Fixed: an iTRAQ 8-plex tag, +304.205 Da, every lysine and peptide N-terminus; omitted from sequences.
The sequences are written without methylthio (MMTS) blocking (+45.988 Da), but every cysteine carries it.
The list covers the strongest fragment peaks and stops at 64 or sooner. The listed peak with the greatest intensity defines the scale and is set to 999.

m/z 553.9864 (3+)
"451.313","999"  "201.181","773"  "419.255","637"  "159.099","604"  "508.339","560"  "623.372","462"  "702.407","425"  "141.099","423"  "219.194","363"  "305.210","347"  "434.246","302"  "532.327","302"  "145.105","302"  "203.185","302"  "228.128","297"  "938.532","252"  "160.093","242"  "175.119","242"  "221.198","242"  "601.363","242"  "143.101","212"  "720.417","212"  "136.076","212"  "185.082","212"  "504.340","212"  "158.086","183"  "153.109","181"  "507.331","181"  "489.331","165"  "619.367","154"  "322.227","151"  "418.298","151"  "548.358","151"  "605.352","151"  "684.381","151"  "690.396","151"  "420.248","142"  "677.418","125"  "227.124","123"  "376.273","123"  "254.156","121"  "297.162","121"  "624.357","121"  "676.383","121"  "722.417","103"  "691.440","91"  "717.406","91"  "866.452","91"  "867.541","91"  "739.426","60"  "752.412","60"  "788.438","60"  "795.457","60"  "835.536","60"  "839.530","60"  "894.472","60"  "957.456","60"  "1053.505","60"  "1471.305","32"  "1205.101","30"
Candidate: NLSTFAVDGK
Confidence: confident
Modified residues: only the fixed ones
Chemical formula: C60[13C]14H122N18[15N]2O22
Monoisotopic mass: 1658.9453 Da
Share of listed intensity explained: 35%
Cleavages seen: 7 of 9
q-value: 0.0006
Species: Homo sapiens
Neutral mass: 1658.937 Da
Fragment assignments: intact tag 305.210; b1 419.255; y1 451.313; a2 504.340; y2 508.339; b3-H2O 601.363; y3-H2O 605.352; b3 619.367; y3 623.372; b4-H2O 702.407; b4 720.417; b6 938.532

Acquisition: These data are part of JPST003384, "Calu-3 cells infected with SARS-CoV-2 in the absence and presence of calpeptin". The sample under study is from Homo sapiens. Sample details: strain: Calu-3; material: cells. The proteins were cleaved with trypsin. Acquisition instrument: TripleTOF 5600.